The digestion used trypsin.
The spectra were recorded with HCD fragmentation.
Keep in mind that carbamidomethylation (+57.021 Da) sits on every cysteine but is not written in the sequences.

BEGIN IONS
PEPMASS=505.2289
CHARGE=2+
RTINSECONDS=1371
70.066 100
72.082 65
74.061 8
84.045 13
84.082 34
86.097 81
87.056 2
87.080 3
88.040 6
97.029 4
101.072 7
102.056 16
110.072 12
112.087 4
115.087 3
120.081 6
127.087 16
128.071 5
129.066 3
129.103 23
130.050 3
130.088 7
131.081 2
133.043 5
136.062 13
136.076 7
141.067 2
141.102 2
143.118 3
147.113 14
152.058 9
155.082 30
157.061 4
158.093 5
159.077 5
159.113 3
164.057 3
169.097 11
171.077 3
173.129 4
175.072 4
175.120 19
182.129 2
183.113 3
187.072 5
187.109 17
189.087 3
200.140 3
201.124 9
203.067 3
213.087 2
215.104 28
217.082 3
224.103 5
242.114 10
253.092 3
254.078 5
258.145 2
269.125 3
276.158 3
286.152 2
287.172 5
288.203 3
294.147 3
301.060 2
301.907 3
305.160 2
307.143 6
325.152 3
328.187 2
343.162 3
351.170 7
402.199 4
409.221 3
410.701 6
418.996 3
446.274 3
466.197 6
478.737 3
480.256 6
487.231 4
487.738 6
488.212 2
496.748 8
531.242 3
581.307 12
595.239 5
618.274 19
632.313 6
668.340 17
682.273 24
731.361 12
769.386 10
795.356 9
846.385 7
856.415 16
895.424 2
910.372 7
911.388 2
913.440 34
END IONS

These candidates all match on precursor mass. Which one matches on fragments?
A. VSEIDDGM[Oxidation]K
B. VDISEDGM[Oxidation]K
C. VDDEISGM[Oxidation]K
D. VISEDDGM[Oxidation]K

B - VDISEDGM[Oxidation]K.

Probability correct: 99%
Assigned peaks: y1 at 147.113, y2 at 294.147, y3 at 351.170, y4 at 466.197, y5 at 595.239, y6 at 682.273, y7 at 795.356, b2 at 215.104, b3 at 328.187, y1-H2O at 129.103, y1-NH3 at 130.088, y3-CH4SO at 287.172, y4-CH4SO at 402.199, y5-CH4SO at 531.242, y6-CH4SO at 618.274, y7-CH4SO at 731.361, y8-CH4SO at 846.385, a2 at 187.109, imm V at 72.082, imm E-H2O at 84.045, imm K-NH3 at 84.082, imm L/I at 86.097, imm D at 88.040, imm E at 102.056